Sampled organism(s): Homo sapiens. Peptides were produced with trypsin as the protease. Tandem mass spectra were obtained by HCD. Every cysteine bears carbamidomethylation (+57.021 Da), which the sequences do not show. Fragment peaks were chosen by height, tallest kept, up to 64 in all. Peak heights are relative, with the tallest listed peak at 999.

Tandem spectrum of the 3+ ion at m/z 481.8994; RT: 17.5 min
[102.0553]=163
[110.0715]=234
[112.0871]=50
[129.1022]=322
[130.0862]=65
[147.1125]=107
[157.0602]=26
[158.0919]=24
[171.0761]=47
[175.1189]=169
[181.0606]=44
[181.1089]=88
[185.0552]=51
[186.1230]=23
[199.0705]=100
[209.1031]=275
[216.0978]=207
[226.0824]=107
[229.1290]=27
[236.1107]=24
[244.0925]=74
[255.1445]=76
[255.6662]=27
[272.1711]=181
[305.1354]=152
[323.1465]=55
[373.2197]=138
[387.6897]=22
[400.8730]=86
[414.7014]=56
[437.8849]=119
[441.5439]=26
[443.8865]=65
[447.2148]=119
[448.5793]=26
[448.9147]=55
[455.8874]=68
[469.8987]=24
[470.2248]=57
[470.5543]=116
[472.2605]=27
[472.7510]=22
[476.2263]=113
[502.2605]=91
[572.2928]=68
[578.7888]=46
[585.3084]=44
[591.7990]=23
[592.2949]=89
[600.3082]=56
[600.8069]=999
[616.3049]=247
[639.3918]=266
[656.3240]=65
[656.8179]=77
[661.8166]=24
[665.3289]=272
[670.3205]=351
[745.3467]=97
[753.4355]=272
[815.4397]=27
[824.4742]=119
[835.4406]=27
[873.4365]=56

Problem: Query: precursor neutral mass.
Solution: Multiplying (m/z − 1.00728) by 3 gives a neutral mass of 1442.676 Da.

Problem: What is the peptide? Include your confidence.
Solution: NEGNRKENETPR - near certain, 99%

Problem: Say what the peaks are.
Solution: 102.0553 E immonium, 112.0871 R-NH3 immonium, 158.0919 y1-NH3, 175.1189 y1, 216.0978 a2, 226.0824 b2-H2O, 244.0925 b2, 255.1445 y2-NH3, 272.1711 y2, 373.2197 y3, 400.8730 y10+++, 414.7014 b7++, 443.8865 y11+++, 476.2263 precursor-NH3+++, 502.2605 y4, 572.2928 y9++, 591.7990 y10-H2O++, 592.2949 y10-NH3++, 600.8069 y10++, 616.3049 y5, 656.3240 y11-H2O++, 656.8179 y11-NH3++, 665.3289 y11++, 745.3467 y6, 873.4365 y7